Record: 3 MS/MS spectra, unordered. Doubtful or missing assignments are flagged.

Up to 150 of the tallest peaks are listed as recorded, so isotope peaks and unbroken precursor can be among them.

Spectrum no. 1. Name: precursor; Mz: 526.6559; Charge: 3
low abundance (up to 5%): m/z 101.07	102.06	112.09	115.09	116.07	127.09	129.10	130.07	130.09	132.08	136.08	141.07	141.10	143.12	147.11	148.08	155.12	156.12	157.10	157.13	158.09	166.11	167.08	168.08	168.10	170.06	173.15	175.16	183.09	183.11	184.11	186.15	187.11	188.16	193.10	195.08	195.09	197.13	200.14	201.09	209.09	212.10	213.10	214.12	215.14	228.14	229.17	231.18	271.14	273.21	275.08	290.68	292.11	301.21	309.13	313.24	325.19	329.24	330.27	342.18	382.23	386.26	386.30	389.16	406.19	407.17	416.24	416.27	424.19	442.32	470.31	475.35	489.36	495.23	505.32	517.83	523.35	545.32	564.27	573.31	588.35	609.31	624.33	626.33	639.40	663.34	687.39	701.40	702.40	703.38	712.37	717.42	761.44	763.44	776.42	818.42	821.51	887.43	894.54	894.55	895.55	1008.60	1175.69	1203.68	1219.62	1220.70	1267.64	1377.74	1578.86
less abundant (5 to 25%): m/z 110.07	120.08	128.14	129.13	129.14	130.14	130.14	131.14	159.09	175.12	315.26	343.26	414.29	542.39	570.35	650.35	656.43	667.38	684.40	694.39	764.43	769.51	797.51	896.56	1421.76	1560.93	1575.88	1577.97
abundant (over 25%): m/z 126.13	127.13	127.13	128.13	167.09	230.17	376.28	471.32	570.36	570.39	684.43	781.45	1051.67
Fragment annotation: reporter ion = 127.13 | b5 = 684.43 | y4 = 781.45 | reporter ion = 126.13 | cleaved tag = 230.17 | reporter ion = 127.13 | y1 = 376.28 | b3 = 471.32 | y2 = 570.36 | reporter ion = 128.13 | y4-NH3 = 764.43 | reporter ion = 131.14 | reporter ion = 129.13 | reporter ion = 128.14 | b6 = 797.51 | b1 = 343.26 | reporter ion = 130.14 | y3 = 684.40 | b2 = 414.29 | a5 = 656.43 | reporter ion = 129.14 | y3-NH3 = 667.38 | parent = 1577.97 | reporter ion = 130.14 | a1 = 315.26 | a6 = 769.51 | imm. H = 110.07 | internal PNH[Carbamidomethyl] = 406.19 | internal NI-CO = 200.14 | internal PN = 212.10 | internal GV-CO = 129.10 | internal NH[Carbamidomethyl] = 309.13 | cleaved tag isotope = 231.18 | internal NIP = 325.19 | b8 = 1008.60 | internal AGVN = 342.18 | internal VN = 214.12 | y5 = 894.54 | internal PN-CO = 184.11 | internal NI = 228.14 | internal GVN = 271.14 | a2 = 386.30 | y4-H2O = 763.44 | internal GV = 157.10
Peptide candidates:
1. [TMT6plex]-IAGVNIPNH[Carbamidomethyl]K[TMT6plex]	90%

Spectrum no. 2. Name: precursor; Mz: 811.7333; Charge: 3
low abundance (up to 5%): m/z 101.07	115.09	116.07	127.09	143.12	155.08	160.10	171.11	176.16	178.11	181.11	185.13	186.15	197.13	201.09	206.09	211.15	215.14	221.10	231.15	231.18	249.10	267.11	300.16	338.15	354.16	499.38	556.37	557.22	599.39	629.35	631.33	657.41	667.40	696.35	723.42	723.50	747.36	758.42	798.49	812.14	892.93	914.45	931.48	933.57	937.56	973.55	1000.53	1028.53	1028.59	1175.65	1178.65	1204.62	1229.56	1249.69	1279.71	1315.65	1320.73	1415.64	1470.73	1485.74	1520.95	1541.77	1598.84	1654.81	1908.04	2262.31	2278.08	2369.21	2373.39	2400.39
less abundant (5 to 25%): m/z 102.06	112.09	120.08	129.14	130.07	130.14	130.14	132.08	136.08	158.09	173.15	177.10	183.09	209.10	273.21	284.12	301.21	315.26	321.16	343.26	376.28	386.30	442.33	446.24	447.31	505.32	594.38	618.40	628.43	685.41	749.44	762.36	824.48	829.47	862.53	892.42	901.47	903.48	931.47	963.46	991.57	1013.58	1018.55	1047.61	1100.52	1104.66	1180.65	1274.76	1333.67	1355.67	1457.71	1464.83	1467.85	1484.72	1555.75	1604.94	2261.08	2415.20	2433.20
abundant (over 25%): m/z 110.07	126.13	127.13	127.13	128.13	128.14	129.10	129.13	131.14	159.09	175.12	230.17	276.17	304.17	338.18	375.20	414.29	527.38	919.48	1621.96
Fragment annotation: no assignments
Peptide candidates: no peptide assigned

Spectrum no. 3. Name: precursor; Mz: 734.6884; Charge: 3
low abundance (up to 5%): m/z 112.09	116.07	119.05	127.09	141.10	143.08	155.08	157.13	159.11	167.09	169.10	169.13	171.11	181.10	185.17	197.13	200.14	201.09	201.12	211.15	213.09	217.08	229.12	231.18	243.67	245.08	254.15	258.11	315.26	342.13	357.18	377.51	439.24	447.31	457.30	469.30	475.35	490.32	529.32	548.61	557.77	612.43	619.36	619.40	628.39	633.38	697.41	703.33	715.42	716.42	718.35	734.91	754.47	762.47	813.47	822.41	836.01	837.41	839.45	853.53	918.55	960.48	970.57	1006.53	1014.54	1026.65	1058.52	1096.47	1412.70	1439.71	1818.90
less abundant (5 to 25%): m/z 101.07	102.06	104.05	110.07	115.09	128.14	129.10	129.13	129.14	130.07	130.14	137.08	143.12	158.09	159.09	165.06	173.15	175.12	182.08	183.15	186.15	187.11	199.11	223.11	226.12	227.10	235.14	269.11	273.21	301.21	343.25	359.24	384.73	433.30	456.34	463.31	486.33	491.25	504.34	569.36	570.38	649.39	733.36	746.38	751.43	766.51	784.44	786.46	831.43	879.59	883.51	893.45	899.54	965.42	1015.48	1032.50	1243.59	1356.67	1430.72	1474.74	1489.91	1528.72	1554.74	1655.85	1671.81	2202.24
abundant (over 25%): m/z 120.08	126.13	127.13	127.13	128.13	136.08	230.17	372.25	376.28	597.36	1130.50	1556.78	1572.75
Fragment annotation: b13 = 1572.75 | reporter ion = 126.13 | imm. Y = 136.08 | reporter ion = 127.13 | reporter ion = 127.13 | b2 = 372.25 | cleaved tag = 230.17 | reporter ion = 128.13 | b9 = 1130.50 | b4 = 597.36 | b13-H2O = 1554.74 | y1 = 182.08 | reporter ion = 128.14 | b10 = 1243.59 | y2 = 269.11 | reporter ion = 129.13 | b1 = 301.21 | a4 = 569.36 | b14 = 1671.81 | imm. Q = 101.07 | b8 = 1015.48 | reporter ion = 129.14 | b11 = 1356.67 | a1 = 273.21 | imm. Y isotope = 137.08 | reporter ion = 130.14 | b6 = 751.43 | b12-H2O = 1439.71 | cleaved tag isotope = 231.18 | b3 = 469.30
Peptide candidates:
1. [TMT6plex]-AAPQPGPEDLLTDVYVSY plus a calcium ion in place of two protons (+37.947 Da), site not determined	90%

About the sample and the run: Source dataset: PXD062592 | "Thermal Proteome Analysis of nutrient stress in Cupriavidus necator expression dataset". This one is from Cupriavidus necator H16. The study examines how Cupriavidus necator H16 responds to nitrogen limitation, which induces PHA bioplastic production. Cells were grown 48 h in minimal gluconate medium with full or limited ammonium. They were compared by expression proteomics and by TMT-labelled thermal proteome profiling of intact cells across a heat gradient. Cells lysed in urea or heated over a 30–100 °C gradient then lysed; tryptic digestion, TMT-10plex labelling for thermal profiling; nano-LC C18, 300 min gradient; Q Exactive positive mode, top-12 DDA HCD; MaxQuant search. Digestion enzyme: trypsin. Instrument of acquisition: Q Exactive. The software merged each recognised isotope cluster into one peak at charge 1.